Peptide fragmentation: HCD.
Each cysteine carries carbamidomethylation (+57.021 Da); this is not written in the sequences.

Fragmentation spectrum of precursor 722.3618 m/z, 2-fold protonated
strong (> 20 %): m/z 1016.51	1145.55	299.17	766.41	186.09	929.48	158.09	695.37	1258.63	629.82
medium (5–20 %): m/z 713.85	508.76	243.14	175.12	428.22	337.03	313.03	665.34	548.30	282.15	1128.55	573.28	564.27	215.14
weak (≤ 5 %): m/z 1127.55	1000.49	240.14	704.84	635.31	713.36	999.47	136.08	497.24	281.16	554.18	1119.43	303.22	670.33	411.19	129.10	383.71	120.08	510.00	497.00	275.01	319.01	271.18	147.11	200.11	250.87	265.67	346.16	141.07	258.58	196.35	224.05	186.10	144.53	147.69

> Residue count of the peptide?
It contains 12 residues.

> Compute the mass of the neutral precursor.
Neutral mass: 1442.709 Da; formula: (m/z − 1.00728) × 2.

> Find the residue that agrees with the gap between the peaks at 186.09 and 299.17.
The residue matching the gap of 113.08 is leucine or isoleucine (L/I), residue mass 113.08.

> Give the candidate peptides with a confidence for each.
NALESYTYNIKQ
Probability: 99%

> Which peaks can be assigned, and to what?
{"766.41": "y6", "383.71": "y6 2+", "929.48": "y7", "1016.51": "y8", "508.76": "y8 2+", "1145.55": "y9", "573.28": "y9 2+", "1258.63": "y10", "629.82": "y10 2+", "665.34": "y11 2+", "186.09": "b2", "299.17": "b3", "428.22": "b4", "999.47": "y8-NH3", "1127.55": "y9-H2O", "564.27": "y9-H2O 2+", "281.16": "b3-H2O", "282.15": "b3-NH3", "411.19": "b4-NH3", "497.24": "b5-H2O", "158.09": "a2", "271.18": "a3", "713.36": "p-H2O 2+", "713.85": "p-NH3 2+", "215.14": "internal-LE-CO", "243.14": "internal-LE", "136.08": "imm Y"}

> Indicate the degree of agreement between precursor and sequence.
Against the calculated m/z of 722.3594, the error is +3.4 ppm.

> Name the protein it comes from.
Heat shock-related 70 kDa protein 2 (HSPA2, P54652), residues 543 to 554.

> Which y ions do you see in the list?
y6, y7, y8, y9, y10 and y11.

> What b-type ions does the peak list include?
b2, b3 and b4.